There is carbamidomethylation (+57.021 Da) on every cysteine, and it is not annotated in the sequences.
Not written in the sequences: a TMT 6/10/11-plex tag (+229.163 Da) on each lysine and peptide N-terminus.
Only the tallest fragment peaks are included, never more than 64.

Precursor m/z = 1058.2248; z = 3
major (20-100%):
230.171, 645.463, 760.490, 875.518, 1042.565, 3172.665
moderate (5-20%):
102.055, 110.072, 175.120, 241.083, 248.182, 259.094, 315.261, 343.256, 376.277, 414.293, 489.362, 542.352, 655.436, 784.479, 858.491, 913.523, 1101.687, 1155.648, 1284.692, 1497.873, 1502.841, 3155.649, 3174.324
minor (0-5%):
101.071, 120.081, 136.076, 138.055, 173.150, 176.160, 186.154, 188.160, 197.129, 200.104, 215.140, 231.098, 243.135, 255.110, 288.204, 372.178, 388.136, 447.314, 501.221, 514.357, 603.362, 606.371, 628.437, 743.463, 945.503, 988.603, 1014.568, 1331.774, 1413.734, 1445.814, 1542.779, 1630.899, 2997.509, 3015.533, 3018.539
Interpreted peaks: 376.28 [y1+] | 489.36 [y2+] | 645.46 [y3+] | 760.49 [y4+] | 875.52 [y5+] | 988.60 [y6+] | 1101.69 [y7+] | 1331.77 [y9+] | 1445.81 [y10+] | 1502.84 [y11+] | 1630.90 [y12+] | 343.26 [b1+] | 414.29 [b2+] | 542.35 [b3+] | 655.44 [b4+] | 784.48 [b5+] | 913.52 [b6+] | 1042.57 [b7+] | 1155.65 [b8+] | 1284.69 [b9+] | 1413.73 [b10+] | 1542.78 [b11+] | 628.44 [y3-NH3+] | 743.46 [y4-NH3+] | 858.49 [y5-NH3+] | 315.26 [a1+] | 514.36 [a3+] | 1014.57 [a7+] | 3172.67 [precursor+] | 200.10 [internal-AQ] | 215.14 [internal-LE-CO] | 231.10 [internal-TE] | 241.08 [internal-EE-H2O] | 243.14 [internal-LE] | 259.09 [internal-EE] | 372.18 [internal-LEE] | 388.14 [internal-EEE] | 501.22 [internal-LEEE] | 101.07 [immonium Q] | 102.06 [immonium E] | 230.17 [tag ion]
Ranking:
1) IAQLEEELEEEQGNTELIN[Deamidated]DRLK | 99%
Molecular formula: C130[13C]8H228N32[15N]2O50
Calculated monoisotopic mass: 3171.6553 Da
Precursor mass error: -0.8 ppm
Bond coverage: 21 of 22
Neutral mass: 3171.653 Da
Stretches of unproven order: T15-E16

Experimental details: This one is from Homo sapiens. Sample details: strain: iPSC line with NKX2-1 GFP and SFTPC tdTomato reporters; material: iPSC-derived alveolar epithelial type 2 cells; genotype: doxycycline-inducible KRAS G12D in AAVS1; extract: whole proteome; tmt mix: doxycycline vs vehicle. Proteins were digested with trypsin. Instrument | Q Exactive HF-X. Multiply charged fragments may be listed at their singly charged m/z, since the data were charge-deconvoluted.